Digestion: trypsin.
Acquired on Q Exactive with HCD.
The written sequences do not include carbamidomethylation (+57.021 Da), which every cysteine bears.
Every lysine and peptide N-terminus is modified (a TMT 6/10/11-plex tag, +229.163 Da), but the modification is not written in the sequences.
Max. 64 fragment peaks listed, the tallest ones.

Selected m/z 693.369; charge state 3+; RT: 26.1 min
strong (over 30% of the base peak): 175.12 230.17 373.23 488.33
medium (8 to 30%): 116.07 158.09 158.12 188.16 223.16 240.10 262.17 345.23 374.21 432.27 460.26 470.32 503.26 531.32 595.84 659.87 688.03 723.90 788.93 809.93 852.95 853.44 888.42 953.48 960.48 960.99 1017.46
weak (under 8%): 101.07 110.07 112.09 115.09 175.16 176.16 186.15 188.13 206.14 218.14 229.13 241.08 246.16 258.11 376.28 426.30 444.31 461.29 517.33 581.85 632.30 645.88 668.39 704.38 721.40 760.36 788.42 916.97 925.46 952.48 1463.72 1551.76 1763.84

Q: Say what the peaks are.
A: 101.07 -> immonium Q; 112.09 -> immonium R-NH3; 158.09 -> y1-NH3; 175.12 -> y1; 229.13 -> y2-NH3; 230.17 -> cleaved tag; 240.10 -> internal-EQ-H2O; 246.16 -> y2; 258.11 -> internal-EQ; 345.23 -> a1; 373.23 -> b1; 374.21 -> y3; 432.27 -> a2; 460.26 -> b2; 503.26 -> y4; 531.32 -> b5++; 595.84 -> b6++; 632.30 -> y5; 659.87 -> b7++; 704.38 -> b4; 723.90 -> b8++; 760.36 -> y6; 788.42 -> b9++; 788.93 -> b9++ M+1; 809.93 -> y11++; 852.95 -> b10++; 853.44 -> y12++; 888.42 -> y7; 916.97 -> b11++; 1017.46 -> y8

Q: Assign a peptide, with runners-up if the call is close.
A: E(+14.02)SPFKEQQEEQAR
Estimated probability: 90%

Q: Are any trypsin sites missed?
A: The enzyme failed to cut after K5, giving a count of 1.

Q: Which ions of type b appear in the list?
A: b1, b2, b4, b5, b6, b7, b8, b9, b10 and b11.

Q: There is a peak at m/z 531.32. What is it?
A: The peak at m/z 531.32 is b5++: the first 5 residues (ESPFK), charge 2+.